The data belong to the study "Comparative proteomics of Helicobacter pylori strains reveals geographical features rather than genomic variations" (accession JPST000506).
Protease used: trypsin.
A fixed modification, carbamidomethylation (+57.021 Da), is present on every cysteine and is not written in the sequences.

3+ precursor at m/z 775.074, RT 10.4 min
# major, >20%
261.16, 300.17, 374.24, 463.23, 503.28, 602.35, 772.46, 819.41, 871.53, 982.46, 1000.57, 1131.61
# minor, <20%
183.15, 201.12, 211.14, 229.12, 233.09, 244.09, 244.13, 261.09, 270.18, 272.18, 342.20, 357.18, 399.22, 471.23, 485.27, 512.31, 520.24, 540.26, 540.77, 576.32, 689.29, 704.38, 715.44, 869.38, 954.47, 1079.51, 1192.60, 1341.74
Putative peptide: IWYLQDYPLMEVGIVELNK
Assignment confidence: 0.99
Calculated monoisotopic mass: 2322.1970 Da; Intensity explained: 94%; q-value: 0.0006; From protein: Catalase (katA, P77872); Species: Helicobacter pylori; Order not shown by the fragments: I1-W2, P8-L9, N18-K19
Assigned peaks:
183.15  int. PL-CO
201.12  int. EV-CO
211.14  int. PL
229.12  int. EV
233.09  int. ME-CO
244.09  int. QD
244.13  y2-NH3
261.09  int. ME
261.16  y2
270.18  int. VGI
272.18  a2
300.17  b2
342.20  int. IVE
357.18  int. LQD
374.24  y3
399.22  int. EVGI
463.23  b3
471.23  int. PLME
485.27  y4-H2O
503.28  y4
520.24  int. YLQD
576.32  b4
602.35  y5
704.38  b5
715.44  y6
772.46  y7
819.41  b6
871.53  y8
954.47  a7
982.46  b7
1000.57  y9
1131.61  y10
1192.60  b9
1341.74  y12